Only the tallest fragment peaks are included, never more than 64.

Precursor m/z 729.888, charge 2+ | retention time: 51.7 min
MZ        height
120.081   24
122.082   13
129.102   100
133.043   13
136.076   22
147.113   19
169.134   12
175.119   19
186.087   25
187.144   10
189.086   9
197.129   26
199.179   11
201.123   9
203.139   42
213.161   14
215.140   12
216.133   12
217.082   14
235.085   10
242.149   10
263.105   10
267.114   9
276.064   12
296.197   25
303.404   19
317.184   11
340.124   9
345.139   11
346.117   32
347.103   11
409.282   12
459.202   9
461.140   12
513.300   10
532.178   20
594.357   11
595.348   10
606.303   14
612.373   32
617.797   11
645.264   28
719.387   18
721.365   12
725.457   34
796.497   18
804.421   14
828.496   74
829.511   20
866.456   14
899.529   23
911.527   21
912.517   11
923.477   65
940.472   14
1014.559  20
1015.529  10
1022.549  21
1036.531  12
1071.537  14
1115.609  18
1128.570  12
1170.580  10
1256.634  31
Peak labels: y(2) +LA = 203.139 | b(2) +TS = 189.086 | b(3) +K = 317.184 | b(5) +PV = 513.300 | b(6) +V = 612.373 | b(7) +I = 725.457 | b(8) +A = 796.497 | b(9) +D = 911.527 | b(10) +C(+57.02) = 1071.537 | b(11) +G = 1128.570 | b(12) +Q = 1256.634 | y(6)-18 = 645.264 | b(6)-18 = 594.357 | b(6)-17 = 595.348 | precursor-17(2+) = 721.365 | int. PVV = 296.197 | int. C(+57.02)GQ = 346.117 | int. ADC(+57.02) = 347.103 | int. PVVI = 409.282 | int. C(+57.02)GQL = 459.202 | imm(C(cam)) = 133.043
Hits:
  TSKPVVIADC(+57.02)GQLA (99%)
Modified residues: carbamidomethylation on C10; Elemental formula: C62H107N17O21S; Theoretical neutral mass: 1457.7548 Da; Share of listed intensity explained: 32%; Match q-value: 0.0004; Neutral mass: 1457.761 Da; Stretches of unproven order: T1-S2, P4-V5, L13-A14
Probable co-eluting peptide: TDQTDAPGIVSSLR (2+), giving y(1) = 175.119 | b(2) = 217.082 | b(3) = 345.139 | y(8) = 828.496 | y(9) = 899.529 | y(10) = 1014.559 | y(11) = 1115.609

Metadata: Proteolysis was carried out with trypsin. Fragmented by HCD.